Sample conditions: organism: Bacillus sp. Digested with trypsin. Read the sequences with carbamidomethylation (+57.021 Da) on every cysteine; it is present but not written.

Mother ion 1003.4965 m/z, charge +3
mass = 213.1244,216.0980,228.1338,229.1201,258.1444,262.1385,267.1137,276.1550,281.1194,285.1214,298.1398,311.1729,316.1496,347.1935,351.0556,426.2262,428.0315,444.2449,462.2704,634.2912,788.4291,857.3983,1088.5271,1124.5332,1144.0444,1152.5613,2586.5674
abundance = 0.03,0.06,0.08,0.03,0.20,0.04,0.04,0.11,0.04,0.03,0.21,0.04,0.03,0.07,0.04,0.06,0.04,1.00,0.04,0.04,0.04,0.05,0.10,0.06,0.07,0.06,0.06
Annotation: 216.0980 [internal-NT] | 228.1338 [internal-LN] | 229.1201 [internal-DL] | 258.1444 [y2-H2O] | 276.1550 [y2] | 298.1398 [internal-PAE] | 347.1935 [y3] | 426.2262 [y4-H2O] | 444.2449 [y4]
Rank 1: AGLNTANGHVTYEAVARDLGYEYVPAEK (0.60)
Precursor neutral mass: 3007.468 Da